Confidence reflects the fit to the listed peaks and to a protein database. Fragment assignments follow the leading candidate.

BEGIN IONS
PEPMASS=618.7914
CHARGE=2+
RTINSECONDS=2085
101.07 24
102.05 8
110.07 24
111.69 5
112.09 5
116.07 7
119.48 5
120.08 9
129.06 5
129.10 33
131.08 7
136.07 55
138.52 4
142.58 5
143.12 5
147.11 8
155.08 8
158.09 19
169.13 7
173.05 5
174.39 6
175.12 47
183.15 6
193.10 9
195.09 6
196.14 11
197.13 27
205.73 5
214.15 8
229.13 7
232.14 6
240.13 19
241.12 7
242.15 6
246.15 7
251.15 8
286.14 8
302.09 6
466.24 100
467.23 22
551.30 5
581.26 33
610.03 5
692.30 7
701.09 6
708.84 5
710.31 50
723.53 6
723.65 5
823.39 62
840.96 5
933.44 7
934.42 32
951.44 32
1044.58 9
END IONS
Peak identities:
- y1 +R, 175.12
- y2 +A, 246.15
- y4 +GY, 466.24
- y5 +D, 581.26
- y6 +E, 710.31
- y7 +L, 823.39
- y8 +Q, 951.44
- b2 +DG, 173.05
- b3 +I, 286.14
- y1-NH3, 158.09
- y2-NH3, 229.13
- y6-H2O, 692.30
- y8-H2O, 933.44
- y8-NH3, 934.42
- int(IQ-CO), 214.15
- int(IQ), 242.15
- Q immonium, 101.07
- E immonium, 102.05
- R-NH3 immonium, 112.09
- Y immonium, 136.07
Likeliest peptide: DGIQLEDGYAR - almost certain, 99%
Modified residues: none
Elemental formula: C52H81N15O20
Monoisotopic mass: 1235.5782 Da
Mass error: -8.1 ppm
Share of listed intensity explained: 62%
Bonds covered: 8 of 10
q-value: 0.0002
Species: Streptomyces coelicolor
Measured neutral mass: 1235.568 Da

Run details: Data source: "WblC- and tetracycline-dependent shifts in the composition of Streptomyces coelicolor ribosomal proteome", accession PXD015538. Organism of origin: Streptomyces coelicolor A3(2). Sample details: strain: A3(2); material: 70S ribosome fraction; genotype: wild type; treatment: untreated. Digestion enzyme: trypsin. Fragment spectra were generated by HCD and measured on Q Exactive.